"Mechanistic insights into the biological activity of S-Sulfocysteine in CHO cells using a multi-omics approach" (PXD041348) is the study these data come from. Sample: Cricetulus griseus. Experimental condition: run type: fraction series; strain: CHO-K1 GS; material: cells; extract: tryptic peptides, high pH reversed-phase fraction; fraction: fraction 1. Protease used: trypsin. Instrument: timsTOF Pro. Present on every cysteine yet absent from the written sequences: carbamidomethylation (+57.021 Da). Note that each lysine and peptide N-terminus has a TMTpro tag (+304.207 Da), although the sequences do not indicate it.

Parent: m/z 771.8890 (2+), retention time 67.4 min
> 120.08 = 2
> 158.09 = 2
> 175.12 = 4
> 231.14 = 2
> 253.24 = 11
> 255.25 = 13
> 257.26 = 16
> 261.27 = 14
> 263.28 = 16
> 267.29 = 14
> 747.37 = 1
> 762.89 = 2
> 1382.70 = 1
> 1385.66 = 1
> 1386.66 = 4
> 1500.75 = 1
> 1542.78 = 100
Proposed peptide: SFGAEEQEVSR
Reliability: 0.60
Runners-up: none
Precursor neutral mass: 1541.763 Da
Peak annotations: 120.08 [immonium F] | 158.09 [y1-17] | 175.12 [y1] | 747.37 [y6] | 762.89 [prec-18^2] | 1542.78 [prec]